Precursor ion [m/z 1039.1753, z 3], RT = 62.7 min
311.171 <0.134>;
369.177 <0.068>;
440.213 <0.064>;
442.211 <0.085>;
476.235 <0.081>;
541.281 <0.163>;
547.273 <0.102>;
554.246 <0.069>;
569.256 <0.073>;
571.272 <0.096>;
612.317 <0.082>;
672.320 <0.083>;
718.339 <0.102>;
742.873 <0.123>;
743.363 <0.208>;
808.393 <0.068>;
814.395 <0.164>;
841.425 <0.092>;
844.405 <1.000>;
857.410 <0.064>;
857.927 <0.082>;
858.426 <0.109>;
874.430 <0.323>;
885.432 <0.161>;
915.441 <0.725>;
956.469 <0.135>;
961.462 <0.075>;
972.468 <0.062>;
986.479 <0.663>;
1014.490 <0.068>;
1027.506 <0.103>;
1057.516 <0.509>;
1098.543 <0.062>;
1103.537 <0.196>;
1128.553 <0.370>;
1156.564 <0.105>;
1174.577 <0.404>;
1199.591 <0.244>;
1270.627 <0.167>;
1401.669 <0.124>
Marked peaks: 311.171 internal AAAP, 369.177 internal APAE, 440.213 internal PAEAA, 442.211 internal PVGGM, 476.235 y4, 541.281 internal PVGGMV, 547.273 y5, 554.246 b5-NH3, 569.256 internal PAEAAE, 571.272 b5, 718.339 b6, 844.405 y8, 857.410 b8-NH3, 874.430 b8, 915.441 y9, 961.462 b9, 986.479 y10, 1014.490 b10-H2O, 1057.516 y11, 1103.537 b11, 1128.553 y12, 1156.564 b12-H2O, 1174.577 b12, 1199.591 y13, 1270.627 y14, 1401.669 y15
First choice: QIEEAFGVSAAAPVGGMVMAAAAAAPAEAAEEK
Reliability: firm
Modifications: none
Chemical formula: C134H215N35O46S2
Explained intensity: 80%
Cleavages seen: 16 of 32
Species: Synechocystis sp.

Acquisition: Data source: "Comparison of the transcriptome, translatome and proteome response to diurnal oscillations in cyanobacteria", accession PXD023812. Sample: Synechocystis sp. PCC 6803 substr. GT-I. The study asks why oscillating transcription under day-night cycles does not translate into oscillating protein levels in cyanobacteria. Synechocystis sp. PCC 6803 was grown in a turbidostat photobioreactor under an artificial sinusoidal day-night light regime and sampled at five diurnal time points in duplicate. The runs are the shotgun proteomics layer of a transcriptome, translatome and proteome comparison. Recorded for this sample: strain: PCC 6803 substrain GT-I; material: cells; medium: BG-11; setting: turbidostat photobioreactor, artificial day-night light regime, 7% CO2. Proteins were subjected to digestion with trypsin. Data were collected with HCD fragmentation on Q Exactive HF.